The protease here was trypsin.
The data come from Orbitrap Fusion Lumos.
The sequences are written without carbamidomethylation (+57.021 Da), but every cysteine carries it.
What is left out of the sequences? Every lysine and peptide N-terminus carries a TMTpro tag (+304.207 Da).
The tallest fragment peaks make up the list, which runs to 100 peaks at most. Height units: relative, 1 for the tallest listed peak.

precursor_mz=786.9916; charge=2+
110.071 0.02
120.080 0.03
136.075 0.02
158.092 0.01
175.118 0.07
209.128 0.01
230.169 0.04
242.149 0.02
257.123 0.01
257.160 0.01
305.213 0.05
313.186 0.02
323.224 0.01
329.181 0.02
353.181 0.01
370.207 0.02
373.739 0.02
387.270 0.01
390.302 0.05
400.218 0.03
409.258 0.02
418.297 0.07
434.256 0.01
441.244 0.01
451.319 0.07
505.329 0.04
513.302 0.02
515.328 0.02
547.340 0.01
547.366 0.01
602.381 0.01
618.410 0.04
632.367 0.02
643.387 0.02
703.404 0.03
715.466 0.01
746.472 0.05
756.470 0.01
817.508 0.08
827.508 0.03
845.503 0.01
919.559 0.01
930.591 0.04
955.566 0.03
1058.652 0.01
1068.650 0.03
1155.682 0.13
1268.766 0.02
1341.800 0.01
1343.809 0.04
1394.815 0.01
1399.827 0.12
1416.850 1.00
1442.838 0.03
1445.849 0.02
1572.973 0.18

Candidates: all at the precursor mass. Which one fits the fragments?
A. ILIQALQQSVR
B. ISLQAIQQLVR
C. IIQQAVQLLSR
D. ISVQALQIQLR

B fits best. Matched b and y ion counts: 3 for A, 16 for B, 3 for C and 5 for D.

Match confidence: 0.99
Labelled peaks: [(158.092, "y1-NH3"), (175.118, "y1"), (257.160, "y2-NH3"), (305.213, "tag ion"), (313.186, "internal-LQA"), (329.181, "internal-SLQ"), (370.207, "internal-IQQ"), (387.270, "y3"), (390.302, "a1"), (400.218, "internal-SLQA"), (418.297, "b1"), (441.244, "internal-QAIQ"), (505.329, "b2"), (515.328, "y4"), (618.410, "b3"), (643.387, "y5"), (746.472, "b4"), (756.470, "y6"), (817.508, "b5"), (827.508, "y7"), (930.591, "b6"), (955.566, "y8"), (1058.652, "b7"), (1068.650, "y9"), (1155.682, "y10"), (1572.973, "precursor")]